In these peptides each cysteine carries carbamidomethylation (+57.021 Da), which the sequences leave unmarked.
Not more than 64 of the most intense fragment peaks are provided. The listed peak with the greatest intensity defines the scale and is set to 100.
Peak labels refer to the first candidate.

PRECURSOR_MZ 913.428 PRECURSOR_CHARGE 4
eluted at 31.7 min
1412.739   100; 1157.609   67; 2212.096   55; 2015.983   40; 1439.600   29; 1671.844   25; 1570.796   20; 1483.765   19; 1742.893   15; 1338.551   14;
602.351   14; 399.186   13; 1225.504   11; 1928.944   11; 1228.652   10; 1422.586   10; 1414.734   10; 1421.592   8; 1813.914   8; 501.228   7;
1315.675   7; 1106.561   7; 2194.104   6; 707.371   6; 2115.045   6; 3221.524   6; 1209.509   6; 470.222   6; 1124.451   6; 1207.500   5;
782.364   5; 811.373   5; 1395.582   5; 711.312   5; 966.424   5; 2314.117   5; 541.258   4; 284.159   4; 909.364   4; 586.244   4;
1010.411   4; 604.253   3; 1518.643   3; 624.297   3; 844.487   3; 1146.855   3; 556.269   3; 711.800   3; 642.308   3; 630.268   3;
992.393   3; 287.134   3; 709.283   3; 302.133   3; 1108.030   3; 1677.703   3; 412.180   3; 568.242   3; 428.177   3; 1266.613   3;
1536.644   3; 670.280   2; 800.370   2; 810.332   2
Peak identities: 284.159 internal-PVS; 287.134 internal-SQA; 302.133 b3; 399.186 internal-PVSD; 412.180 b4-H2O; 428.177 internal-PSEN; 470.222 internal-PVSDA; 501.228 b5; 541.258 internal-PVSDAA; 556.269 internal-PSENK; 602.351 y6; 630.268 b6; 711.800 b13-NH3++; 844.487 y8; 966.424 b9; 1106.561 y23++; 1157.609 y11; 1209.509 b11; 1228.652 y12; 1315.675 y13; 1338.551 b12; 1395.582 b28-NH3++; 1412.739 y14; 1421.592 b13-H2O; 1422.586 b13-NH3; 1439.600 b13; 1483.765 y15; 1518.643 b14-H2O; 1536.644 b14; 1570.796 y16; 1671.844 y17; 1742.893 y18; 1813.914 y19; 1928.944 y20; 2015.983 y21; 2115.045 y22; 2194.104 y23-H2O; 2212.096 y23; 3221.524 y32
Peptide candidates:
  DVSQAEAQHDQETPVSDAATSAPSAPSENKPTTGVK (confidence 0.99)
Theoretical neutral mass: 3649.6980 Da
Bonds covered: 22 of 35
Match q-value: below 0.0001
From protein: DNA primase (SMACR_03671, A0A8S8ZYN9)
Position in protein: 64-99
Precursor neutral mass: 3649.683 Da

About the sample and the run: Sample source (organism): Sordaria macrospora. Experimental condition: strain: R19027 (wild type); genotype: wild type; genome: PRJNA391581; material: mycelium; time: 7 days; medium: BMM liquid medium; method: trypsin digestion, pH 8. Digestion protease: trypsin.